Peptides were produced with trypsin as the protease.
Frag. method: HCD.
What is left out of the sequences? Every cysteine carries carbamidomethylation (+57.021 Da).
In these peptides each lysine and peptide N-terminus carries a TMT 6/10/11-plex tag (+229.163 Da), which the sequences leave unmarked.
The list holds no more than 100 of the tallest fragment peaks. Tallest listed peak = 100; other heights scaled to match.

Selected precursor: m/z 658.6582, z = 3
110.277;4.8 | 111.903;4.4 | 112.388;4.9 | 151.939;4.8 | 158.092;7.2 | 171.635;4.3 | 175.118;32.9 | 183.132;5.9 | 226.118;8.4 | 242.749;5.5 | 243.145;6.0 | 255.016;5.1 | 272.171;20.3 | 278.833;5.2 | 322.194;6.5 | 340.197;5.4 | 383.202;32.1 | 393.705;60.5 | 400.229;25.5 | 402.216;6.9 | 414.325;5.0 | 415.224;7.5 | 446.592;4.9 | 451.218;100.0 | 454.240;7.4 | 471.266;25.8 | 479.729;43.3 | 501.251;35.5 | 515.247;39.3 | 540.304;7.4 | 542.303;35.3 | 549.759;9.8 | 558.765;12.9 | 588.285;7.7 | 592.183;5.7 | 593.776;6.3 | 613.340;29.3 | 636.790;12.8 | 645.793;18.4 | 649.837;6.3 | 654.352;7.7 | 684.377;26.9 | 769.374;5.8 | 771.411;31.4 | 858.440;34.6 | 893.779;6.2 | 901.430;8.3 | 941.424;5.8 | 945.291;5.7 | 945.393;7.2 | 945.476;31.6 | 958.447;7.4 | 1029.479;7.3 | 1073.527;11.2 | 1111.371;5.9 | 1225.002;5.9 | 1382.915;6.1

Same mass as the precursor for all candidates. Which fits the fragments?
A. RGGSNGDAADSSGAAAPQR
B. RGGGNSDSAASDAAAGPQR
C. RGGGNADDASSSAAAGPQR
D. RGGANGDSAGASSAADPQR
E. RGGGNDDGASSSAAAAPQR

Answer: E, RGGGNDDGASSSAAAAPQR. Ion types: b and y; matched: 5 for A, 2 for B, 2 for C, 3 for D and 19 for E.

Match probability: 0.99
Annotated peaks:
ion	m/z
y1-NH3	158.092
y1	175.118
int. PQ	226.118
y3-NH3	383.202
b6 2+	393.705
y3	400.229
b7 2+	451.218
y4-NH3	454.240
y4	471.266
b8 2+	479.729
b9 2+	515.247
b4-NH3	540.304
y5	542.303
b10-H2O 2+	549.759
b10 2+	558.765
y6	613.340
b12-H2O 2+	636.790
b12 2+	645.793
b5-NH3	654.352
y7	684.377
b6-NH3	769.374
y8	771.411
y9	858.440
b7	901.430
b8-NH3	941.424
y10	945.476
b8	958.447
b9	1029.479
y12	1073.527